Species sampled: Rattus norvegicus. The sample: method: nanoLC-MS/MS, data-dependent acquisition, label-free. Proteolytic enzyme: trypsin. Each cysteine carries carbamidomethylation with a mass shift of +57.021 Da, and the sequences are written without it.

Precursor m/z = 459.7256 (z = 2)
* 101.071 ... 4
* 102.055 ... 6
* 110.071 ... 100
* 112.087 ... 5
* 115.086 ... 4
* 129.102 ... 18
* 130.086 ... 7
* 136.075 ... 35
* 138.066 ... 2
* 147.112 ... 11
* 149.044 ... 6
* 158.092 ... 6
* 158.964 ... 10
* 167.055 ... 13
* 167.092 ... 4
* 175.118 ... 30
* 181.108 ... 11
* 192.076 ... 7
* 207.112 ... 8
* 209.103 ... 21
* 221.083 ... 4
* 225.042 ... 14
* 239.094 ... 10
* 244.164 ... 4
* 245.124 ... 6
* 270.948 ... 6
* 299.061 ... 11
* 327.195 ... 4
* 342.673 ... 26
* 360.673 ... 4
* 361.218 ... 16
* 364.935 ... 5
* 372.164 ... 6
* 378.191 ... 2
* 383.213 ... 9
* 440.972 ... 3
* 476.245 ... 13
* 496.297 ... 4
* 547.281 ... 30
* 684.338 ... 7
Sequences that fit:
- YAHADVSR (high)
Formula: C39H59N13O13
Calculated mass: 917.4355 Da
Explained intensity: 65%
Bond coverage: 6 of 7
Termini: one end was not made by the enzyme
Ions assigned: 110.071 [immonium H], 112.087 [immonium R-NH3], 136.075 [immonium Y], 158.092 [y1-NH3], 175.118 [y1], 181.108 [internal AH-CO], 207.112 [a2], 209.103 [internal AH], 245.124 [y2-NH3], 342.673 [y6^2], 361.218 [y3], 372.164 [b3], 378.191 [y7^2], 476.245 [y4], 547.281 [y5], 684.338 [y6]